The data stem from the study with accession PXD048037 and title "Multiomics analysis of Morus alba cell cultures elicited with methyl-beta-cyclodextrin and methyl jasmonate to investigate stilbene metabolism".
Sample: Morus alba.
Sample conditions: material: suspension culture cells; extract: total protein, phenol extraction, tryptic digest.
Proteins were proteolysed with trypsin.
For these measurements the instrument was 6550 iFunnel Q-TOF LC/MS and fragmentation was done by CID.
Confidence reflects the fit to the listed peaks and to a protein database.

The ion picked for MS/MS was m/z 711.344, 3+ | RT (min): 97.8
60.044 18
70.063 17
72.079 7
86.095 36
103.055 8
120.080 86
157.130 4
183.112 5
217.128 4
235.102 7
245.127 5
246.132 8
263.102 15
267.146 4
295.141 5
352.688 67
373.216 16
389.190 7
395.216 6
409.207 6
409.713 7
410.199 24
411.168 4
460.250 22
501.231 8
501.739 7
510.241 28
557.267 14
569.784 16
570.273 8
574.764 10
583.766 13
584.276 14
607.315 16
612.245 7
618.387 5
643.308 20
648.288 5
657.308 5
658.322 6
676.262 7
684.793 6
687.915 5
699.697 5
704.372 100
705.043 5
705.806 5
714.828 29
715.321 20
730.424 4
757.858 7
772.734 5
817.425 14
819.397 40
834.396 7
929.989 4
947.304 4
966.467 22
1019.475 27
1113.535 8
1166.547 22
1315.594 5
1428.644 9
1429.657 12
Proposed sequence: LGRDDFLSDFFDPFSPTR
Certainty: 99%
Modifications: none; Elemental formula: C98H138N24O30; Protein: SHSP domain-containing protein (L484_001270, W9T1J8); Protein positions: 70-87; Precursor neutral mass: 2131.010 Da; Peptide ends: one end was not made by the enzyme; Order not fixed by the main ion series: L1-D5, F6-L7, S8-D9, P16-R18
Peak annotations: y(3) at 373.216, y(4) at 460.250, y(5) at 607.315, y(6) at 704.372, y(6)^2+ at 352.688, y(7) at 819.397, y(7)^2+ at 410.199, y(8) at 966.467, y(9) at 1113.535, y(11) at 1315.594, b(5) at 557.267, b(7) at 817.425, b(7)^2+ at 409.207, b(9) at 1019.475, b(9)^2+ at 510.241, b(10) at 1166.547, b(11)^2+ at 657.308, b(12) at 1428.644, b(12)^2+ at 714.828, b(9)-H2O^2+ at 501.231, b(10)-H2O^2+ at 574.764, b(12)-H2O^2+ at 705.806, int(PF) at 245.127, int(DF) at 263.102, int(FF-CO) at 267.146, int(FF) at 295.141, Imm-S at 60.044, Imm-P at 70.063, Imm-L/I at 86.095, Imm-F at 120.080, b(12) M+1 at 1429.657